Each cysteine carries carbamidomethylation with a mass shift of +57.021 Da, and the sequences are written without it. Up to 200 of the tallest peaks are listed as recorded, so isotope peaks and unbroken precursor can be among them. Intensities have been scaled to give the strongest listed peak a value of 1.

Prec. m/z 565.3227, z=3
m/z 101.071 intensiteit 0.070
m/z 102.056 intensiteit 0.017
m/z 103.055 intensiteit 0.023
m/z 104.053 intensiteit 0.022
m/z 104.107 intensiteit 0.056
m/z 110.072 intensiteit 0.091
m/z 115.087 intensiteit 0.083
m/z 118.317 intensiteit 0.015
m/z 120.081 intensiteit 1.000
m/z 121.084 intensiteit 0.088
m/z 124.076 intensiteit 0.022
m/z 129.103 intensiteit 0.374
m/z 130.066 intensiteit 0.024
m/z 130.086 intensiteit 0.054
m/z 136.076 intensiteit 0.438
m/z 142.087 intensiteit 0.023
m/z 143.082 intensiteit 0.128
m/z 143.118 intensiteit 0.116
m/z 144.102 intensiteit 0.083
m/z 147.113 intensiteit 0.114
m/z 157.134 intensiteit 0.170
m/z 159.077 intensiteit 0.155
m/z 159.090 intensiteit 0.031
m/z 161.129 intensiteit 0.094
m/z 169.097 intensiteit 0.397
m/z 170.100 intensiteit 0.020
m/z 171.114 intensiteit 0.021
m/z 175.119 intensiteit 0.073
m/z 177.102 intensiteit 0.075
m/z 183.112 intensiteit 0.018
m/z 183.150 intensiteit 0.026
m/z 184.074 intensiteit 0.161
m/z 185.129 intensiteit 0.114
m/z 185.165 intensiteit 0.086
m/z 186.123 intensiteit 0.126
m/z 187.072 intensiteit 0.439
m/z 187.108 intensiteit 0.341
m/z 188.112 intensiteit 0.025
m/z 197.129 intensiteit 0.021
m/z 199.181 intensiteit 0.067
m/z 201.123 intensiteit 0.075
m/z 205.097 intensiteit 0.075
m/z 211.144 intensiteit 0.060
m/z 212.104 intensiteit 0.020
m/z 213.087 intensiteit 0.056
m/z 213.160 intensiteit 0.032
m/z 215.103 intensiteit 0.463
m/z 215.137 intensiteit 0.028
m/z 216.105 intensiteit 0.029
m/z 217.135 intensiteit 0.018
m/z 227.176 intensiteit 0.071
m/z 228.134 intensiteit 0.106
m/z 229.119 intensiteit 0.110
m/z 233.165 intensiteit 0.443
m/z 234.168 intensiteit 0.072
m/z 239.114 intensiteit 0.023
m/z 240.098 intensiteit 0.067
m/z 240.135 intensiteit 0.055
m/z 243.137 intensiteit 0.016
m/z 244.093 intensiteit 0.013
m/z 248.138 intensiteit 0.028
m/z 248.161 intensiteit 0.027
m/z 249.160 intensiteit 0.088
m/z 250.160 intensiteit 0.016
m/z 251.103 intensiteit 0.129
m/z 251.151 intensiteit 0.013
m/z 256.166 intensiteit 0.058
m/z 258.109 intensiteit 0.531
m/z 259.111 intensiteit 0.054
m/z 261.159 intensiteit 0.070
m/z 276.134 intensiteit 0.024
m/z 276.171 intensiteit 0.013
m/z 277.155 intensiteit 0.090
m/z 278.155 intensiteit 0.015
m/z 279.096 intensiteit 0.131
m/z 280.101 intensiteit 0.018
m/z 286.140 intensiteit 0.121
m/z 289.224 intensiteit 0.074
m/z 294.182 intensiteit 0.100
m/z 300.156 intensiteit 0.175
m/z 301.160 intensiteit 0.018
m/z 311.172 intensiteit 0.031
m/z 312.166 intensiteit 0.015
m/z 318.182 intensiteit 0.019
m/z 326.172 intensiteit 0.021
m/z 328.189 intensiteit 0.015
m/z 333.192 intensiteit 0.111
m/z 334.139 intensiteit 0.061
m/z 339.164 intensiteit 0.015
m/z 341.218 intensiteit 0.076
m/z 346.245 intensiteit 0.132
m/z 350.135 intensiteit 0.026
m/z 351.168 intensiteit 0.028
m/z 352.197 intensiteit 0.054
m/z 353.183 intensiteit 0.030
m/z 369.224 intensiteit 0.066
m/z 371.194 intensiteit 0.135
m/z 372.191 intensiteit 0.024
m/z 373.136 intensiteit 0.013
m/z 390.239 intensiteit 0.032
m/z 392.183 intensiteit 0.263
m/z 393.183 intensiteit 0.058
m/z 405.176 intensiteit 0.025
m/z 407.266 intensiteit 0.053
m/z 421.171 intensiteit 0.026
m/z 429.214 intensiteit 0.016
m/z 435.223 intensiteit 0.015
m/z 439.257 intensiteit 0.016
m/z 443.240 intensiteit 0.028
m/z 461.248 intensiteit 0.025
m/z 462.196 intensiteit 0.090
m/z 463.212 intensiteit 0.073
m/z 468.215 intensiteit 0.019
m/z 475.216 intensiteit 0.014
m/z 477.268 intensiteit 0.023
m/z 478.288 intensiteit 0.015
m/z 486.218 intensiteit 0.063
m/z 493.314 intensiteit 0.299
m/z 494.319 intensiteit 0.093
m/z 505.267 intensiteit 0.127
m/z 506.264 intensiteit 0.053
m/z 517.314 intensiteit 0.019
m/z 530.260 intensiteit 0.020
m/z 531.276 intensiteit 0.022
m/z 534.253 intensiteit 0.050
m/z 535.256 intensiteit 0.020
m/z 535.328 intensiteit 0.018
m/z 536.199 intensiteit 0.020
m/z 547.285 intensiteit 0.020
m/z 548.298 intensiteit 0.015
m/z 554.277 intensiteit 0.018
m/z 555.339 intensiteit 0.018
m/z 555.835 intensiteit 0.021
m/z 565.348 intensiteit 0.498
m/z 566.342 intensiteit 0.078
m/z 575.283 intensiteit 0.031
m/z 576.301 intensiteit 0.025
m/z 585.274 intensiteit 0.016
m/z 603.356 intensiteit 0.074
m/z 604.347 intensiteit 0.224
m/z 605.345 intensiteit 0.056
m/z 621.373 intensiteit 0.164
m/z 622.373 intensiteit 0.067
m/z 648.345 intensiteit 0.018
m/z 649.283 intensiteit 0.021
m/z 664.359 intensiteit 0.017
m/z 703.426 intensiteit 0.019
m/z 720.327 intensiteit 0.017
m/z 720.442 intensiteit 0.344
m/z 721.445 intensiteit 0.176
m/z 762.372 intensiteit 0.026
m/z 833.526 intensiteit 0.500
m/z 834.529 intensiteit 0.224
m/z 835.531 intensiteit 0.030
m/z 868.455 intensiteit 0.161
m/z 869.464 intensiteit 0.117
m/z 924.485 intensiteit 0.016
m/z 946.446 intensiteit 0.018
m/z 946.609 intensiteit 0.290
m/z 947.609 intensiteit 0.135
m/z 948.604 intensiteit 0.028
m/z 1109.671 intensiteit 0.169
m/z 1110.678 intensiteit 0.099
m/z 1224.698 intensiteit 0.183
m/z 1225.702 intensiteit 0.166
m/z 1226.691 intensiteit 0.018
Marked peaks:
101.07  imm Q
120.08  imm F
121.08  imm F isotope
129.10  y_1-H2O+
130.09  y_1-NH3+
136.08  imm Y
147.11  y_1+
187.11  a_2+
188.11  a_2+ isotope
215.10  b_2+
216.11  b_2+ isotope
256.17  int. AAL
258.11  int. DAA
259.11  int. DAA isotope
286.14  b_3+
289.22  y_2+
300.16  int. ALD
301.16  int. ALD isotope
339.16  b_4-H2O+
341.22  int. LVQ
346.25  y_3+
371.19  int. DAAL
390.24  int. YLL
392.18  int. LDY
393.18  int. LDY isotope
493.31  y_4+
494.32  y_4+ isotope
505.27  int. LDYL
555.34  y_9++
604.35  y_5-NH3+
605.35  y_5-NH3+ isotope
621.37  y_5+
622.37  y_5+ isotope
720.44  y_6+
721.45  y_6+ isotope
833.53  y_7+
834.53  y_7+ isotope
835.53  y_7+ 2nd isotope
946.61  y_8+
947.61  y_8+ isotope
948.60  y_8+ 2nd isotope
1109.67  y_9+
1110.68  y_9+ isotope
1224.70  y_10+
1225.70  y_10+ isotope
Candidate sequences:
- VDAALDYLLVQFGK(me)K, probability 85%
Modified residues: methylation on K14 | Formula: C80H128N18O22 | Theoretical neutral mass: 1692.9451 Da | Precursor error: +0.7 ppm | Cleavages seen: 12 of 14 | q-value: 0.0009 | Taxon: Neurospora crassa | Measured neutral mass: 1692.946 Da | Residues the ladder does not order: V1-D2, A4-L5

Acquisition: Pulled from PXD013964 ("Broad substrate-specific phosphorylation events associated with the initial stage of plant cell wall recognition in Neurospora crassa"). Origin (species): Neurospora crassa. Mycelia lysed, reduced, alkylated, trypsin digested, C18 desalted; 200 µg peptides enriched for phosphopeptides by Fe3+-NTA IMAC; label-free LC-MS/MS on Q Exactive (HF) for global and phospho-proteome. Conditions of this sample: strain: FGSC 2489; genotype: wild type; medium: Vogel's salts, pre-grown on 2% sucrose; treatment: D-galacturonic acid + L-rhamnose; dose: 1 mM each; time: 2 minute. Enzyme used for proteolysis: trypsin.